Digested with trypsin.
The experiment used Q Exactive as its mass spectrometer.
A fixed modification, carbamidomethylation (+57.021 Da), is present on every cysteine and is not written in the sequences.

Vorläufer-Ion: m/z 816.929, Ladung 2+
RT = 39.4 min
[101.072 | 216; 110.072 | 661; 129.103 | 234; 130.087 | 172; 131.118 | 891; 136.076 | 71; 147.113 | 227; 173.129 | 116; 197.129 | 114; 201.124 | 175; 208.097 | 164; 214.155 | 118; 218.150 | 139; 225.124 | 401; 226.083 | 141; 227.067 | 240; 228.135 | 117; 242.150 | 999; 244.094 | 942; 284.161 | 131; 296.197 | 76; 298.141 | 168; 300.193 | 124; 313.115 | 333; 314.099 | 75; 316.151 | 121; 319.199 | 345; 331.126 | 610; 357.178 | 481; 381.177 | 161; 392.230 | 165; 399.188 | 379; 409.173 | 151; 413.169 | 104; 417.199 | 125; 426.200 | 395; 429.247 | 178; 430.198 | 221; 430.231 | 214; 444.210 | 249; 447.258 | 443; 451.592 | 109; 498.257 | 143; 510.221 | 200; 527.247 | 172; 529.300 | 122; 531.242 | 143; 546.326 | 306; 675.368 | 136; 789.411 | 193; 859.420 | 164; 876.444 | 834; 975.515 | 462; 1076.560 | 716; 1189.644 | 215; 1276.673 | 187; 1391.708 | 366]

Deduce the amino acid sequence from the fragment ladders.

The 2+ precursor at m/z 816.929 corresponds to a neutral mass of 1631.843 Da.

y ladder, starting at 19.018 for water plus a proton, read from the C-terminus:
y1 147.113: +128.095 = K
y2 218.150: +71.037 = A
y3 319.199: +101.049 = T
y4 447.258: +128.059 = Q
y5 546.326: +99.068 = V
y6 675.368: +129.042 = E
y7 789.411: +114.043 = N
y8 876.444: +87.033 = S
y9 975.515: +99.071 = V
y10 1076.560: +101.045 = T
y11 1189.644: +113.084 = L/I
y12 1276.673: +87.029 = S
y13 1391.708: +115.035 = D
Subtract the last y ion from the whole peptide (MH+): 241.14 = possibly L/I + Q

b fragments, read from the N-terminus, starting with one proton (1.007):
b2 242.150: +241.143 = possibly L/I + Q
b3 357.178: +115.028 = D
b4 444.210: +87.032 = S

Reading, N- to C-terminus: <241.143>DSLTVSNEVQTAK (unresolved stretches are given as masses). L = Leu or Ile.

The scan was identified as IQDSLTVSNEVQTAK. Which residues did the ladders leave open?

IQ accounts for the 241.143 gap (calc. 241.143).
Whole peptide: calculated 1631.837 Da, measured 1631.843.

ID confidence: 0.99
Ions assigned:
y1 147.113
y2 218.150
y3 319.199
y4 447.258
y5 546.326
y6 675.368
y7 789.411
y8 876.444
y9 975.515
y10 1076.560
y11 1189.644
y12 1276.673
y13 1391.708
b2 242.150
b3 357.178
b4 444.210
y1-H2O 129.103
y1-NH3 130.087
y2-NH3 201.124
y4-H2O 429.247
y4-NH3 430.231
y5-NH3 529.300
y8-NH3 859.420
b2-NH3 225.124
b4-H2O 426.200
a2 214.155
internal VQ 228.135
internal QD 244.094
internal DSL-H2O 298.141
internal QDS-H2O 313.115
internal DSL 316.151
internal QDS 331.126
internal DSLT 417.199
immonium Q 101.072